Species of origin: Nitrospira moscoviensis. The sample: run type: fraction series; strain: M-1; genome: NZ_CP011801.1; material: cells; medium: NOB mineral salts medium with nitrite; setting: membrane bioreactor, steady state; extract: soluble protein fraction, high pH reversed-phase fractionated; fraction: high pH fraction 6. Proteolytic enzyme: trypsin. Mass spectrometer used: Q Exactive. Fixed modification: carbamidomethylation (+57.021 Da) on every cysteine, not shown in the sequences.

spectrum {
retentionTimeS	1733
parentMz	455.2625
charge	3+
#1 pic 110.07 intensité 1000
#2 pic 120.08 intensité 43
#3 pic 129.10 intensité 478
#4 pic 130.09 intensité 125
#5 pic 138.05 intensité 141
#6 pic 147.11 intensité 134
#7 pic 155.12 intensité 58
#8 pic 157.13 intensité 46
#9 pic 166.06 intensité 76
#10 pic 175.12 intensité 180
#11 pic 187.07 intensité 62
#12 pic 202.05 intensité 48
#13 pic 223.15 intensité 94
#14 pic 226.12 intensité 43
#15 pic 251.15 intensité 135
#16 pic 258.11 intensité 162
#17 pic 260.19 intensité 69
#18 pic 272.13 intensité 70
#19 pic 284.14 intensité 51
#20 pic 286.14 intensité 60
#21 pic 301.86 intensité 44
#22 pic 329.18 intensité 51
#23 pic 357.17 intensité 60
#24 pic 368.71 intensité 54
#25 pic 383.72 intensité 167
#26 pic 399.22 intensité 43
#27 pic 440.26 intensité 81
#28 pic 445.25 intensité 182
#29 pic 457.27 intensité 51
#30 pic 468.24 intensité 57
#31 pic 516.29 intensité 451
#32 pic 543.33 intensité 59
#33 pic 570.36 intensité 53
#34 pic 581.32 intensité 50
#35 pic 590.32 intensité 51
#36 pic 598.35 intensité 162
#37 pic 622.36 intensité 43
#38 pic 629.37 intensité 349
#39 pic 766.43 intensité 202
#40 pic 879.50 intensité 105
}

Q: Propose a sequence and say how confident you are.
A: KADAVIHLAGVNR (high, 99%)

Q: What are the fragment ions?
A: 175.12 [y1]; 445.25 [y4]; 516.29 [y5]; 629.37 [y6]; 766.43 [y7]; 383.72 [y7^2]; 879.50 [y8]; 440.26 [y8^2]; 598.35 [b6]; 272.13 [y2-NH3]; 468.24 [b5-NH3]; 581.32 [b6-NH3]; 570.36 [a6]; 187.07 [internal AD]; 223.15 [internal IH-CO]; 251.15 [internal IH]; 258.11 [internal ADA]; 286.14 [internal DAV]; 357.17 [internal ADAV]; 399.22 [internal DAVI]; 110.07 [imm. H]